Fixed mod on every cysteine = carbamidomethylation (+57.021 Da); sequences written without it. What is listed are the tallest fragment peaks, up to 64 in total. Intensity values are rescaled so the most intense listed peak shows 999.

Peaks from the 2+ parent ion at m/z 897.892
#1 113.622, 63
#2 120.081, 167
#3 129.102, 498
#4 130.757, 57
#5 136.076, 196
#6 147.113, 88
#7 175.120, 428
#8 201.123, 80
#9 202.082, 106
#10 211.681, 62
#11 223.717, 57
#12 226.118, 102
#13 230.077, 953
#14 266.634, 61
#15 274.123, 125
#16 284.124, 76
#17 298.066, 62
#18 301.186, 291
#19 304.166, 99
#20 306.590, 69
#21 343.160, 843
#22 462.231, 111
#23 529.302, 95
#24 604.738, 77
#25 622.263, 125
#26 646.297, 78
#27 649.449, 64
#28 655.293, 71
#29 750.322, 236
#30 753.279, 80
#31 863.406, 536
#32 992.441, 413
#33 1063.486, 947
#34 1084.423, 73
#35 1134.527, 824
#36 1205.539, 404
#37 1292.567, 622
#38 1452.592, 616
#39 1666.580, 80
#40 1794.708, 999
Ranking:
1. NDICSAAAELQCASER, probability 0.99
Modifications: only the fixed ones
Chemical formula: C69H115N23O29S2
Matched intensity: 53%
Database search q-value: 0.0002
Source protein: Uncharacterized protein (Tb11.01.5780, Q382B8)
Position in protein: 467-482
Neutral mass: 1793.769 Da
Order not shown by the fragments: N1-D2, C4-A6, A13-S14
Fragment assignments:
#1 113.622, 63 none
#2 120.081, 167 none
#3 129.102, 498 none
#4 130.757, 57 none
#5 136.076, 196 none
#6 147.113, 88 none
#7 175.120, 428 y1
#8 201.123, 80 none
#9 202.082, 106 a2
#10 211.681, 62 none
#11 223.717, 57 none
#12 226.118, 102 none
#13 230.077, 953 b2
#14 266.634, 61 none
#15 274.123, 125 int IC
#16 284.124, 76 none
#17 298.066, 62 none
#18 301.186, 291 none
#19 304.166, 99 y2
#20 306.590, 69 none
#21 343.160, 843 b3
#22 462.231, 111 y4
#23 529.302, 95 none
#24 604.738, 77 none
#25 622.263, 125 y5
#26 646.297, 78 none
#27 649.449, 64 none
#28 655.293, 71 none
#29 750.322, 236 y6
#30 753.279, 80 none
#31 863.406, 536 y7
#32 992.441, 413 y8
#33 1063.486, 947 y9
#34 1084.423, 73 none
#35 1134.527, 824 y10
#36 1205.539, 404 none
#37 1292.567, 622 none
#38 1452.592, 616 none
#39 1666.580, 80 none
#40 1794.708, 999 none

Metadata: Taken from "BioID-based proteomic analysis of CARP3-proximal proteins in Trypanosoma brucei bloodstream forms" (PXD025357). In terms of species, the sample is from Trypanosoma brucei. Recorded for this sample: material: cells; time: bloodstream form. Protease: trypsin. The spectra were recorded on Q Exactive. Fragment peaks have been charge-reduced to 1+ wherever their charge could be determined.